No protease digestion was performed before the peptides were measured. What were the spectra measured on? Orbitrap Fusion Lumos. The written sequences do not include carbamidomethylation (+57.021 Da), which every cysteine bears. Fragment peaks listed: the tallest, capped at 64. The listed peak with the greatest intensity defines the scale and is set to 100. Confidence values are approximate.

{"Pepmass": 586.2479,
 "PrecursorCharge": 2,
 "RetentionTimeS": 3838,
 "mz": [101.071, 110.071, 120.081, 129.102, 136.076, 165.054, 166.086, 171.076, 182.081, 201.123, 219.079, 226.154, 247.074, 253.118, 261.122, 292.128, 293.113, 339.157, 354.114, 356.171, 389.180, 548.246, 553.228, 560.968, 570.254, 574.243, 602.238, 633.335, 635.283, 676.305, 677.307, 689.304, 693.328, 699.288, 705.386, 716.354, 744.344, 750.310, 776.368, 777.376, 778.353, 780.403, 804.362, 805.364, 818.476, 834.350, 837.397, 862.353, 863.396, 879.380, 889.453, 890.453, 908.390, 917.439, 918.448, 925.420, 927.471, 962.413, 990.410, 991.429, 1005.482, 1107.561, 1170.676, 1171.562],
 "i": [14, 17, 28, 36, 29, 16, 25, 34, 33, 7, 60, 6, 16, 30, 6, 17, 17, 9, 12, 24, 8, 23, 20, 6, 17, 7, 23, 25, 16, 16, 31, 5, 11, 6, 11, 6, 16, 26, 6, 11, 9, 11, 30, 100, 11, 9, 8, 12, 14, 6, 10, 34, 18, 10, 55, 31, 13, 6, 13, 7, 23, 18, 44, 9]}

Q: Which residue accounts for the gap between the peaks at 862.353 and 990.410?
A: They sit 128.057 apart, and that matches glutamine (Q) (residue mass 128.059).

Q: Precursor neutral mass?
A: That works out to 1170.481 Da: (m/z − 1.00728) × 2.

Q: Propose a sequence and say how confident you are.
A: DMFAHPYQY
Confidence in the match: 99%

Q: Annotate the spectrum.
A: 219.079 -> a2, 182.081 -> y1, 925.420 -> y7, 136.076 -> imm(Y), 120.081 -> imm(F), 356.171 -> internal FAH, 602.238 -> b5, 553.228 -> y4-17, 908.390 -> y7-17, 570.254 -> y4, 110.071 -> imm(H), 292.128 -> y2-18, 293.113 -> y2-17, 247.074 -> b2, 101.071 -> imm(Q), 990.410 -> b8, 862.353 -> b7, 778.353 -> y6, 389.180 -> internal PYQ, 574.243 -> a5, 962.413 -> a8, 699.288 -> b6